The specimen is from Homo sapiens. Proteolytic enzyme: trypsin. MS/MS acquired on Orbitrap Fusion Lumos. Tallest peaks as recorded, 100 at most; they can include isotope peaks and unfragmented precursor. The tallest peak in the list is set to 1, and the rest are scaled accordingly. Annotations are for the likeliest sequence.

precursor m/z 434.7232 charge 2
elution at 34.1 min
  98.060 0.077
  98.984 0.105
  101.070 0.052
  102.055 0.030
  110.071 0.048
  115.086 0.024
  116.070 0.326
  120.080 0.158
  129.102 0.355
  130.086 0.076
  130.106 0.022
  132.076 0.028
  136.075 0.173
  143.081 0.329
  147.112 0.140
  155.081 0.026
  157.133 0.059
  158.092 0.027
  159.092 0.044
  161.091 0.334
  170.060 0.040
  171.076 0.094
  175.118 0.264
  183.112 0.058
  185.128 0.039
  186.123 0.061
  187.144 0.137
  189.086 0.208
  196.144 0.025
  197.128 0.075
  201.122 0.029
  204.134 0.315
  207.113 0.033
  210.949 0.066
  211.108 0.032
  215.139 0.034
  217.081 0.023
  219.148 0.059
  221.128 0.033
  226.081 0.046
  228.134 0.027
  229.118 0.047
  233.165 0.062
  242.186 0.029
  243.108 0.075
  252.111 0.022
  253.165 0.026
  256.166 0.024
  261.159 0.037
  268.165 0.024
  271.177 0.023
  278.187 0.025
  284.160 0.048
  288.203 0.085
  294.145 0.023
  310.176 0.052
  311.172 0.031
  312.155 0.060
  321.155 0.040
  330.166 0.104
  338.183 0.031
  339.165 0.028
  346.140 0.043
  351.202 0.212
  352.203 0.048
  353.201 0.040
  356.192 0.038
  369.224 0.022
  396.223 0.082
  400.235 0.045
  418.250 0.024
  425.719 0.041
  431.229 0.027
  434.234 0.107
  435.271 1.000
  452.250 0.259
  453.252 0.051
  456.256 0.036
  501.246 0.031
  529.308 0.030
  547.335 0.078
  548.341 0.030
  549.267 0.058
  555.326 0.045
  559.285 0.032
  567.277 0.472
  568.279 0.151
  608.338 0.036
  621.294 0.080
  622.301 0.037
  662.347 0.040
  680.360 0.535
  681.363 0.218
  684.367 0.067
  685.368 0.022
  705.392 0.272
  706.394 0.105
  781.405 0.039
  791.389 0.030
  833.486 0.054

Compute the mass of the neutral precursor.
Using (m/z − 1.00728) × 2, the mass is 867.432 Da.

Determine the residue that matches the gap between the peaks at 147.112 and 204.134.
Peak-to-peak difference 57.022; matches glycine (G), residue mass 57.021.

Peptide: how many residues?
A total of 8 residues.

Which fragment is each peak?
147.112 = y1 +K, 204.134 = y2 +G, 351.202 = y3 +F, 452.250 = y4 +T, 567.277 = y5 +D, 680.360 = y6 +L, 781.405 = y7 +T, 189.086 = b2 +ST, 129.102 = y1-18, 130.086 = y1-17, 186.123 = y2-18, 549.267 = y5-18, 662.347 = y6-18, 171.076 = b2-18, 284.160 = b3-18, 161.091 = a2, 425.719 = precursor-18(2+), 312.155 = internal TLD-18, 330.166 = internal TLD, 120.080 = immonium F, 130.106 = y1-18+i, 352.203 = y3+i, 453.252 = y4+i, 568.279 = y5+i, 681.363 = y6+i

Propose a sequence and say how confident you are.
STLDTFGK - 99%

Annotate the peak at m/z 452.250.
You are looking at y4 at m/z 452.250, which corresponds to the last 4 residues (TFGK), charge 1+.

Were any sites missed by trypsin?
No site was missed.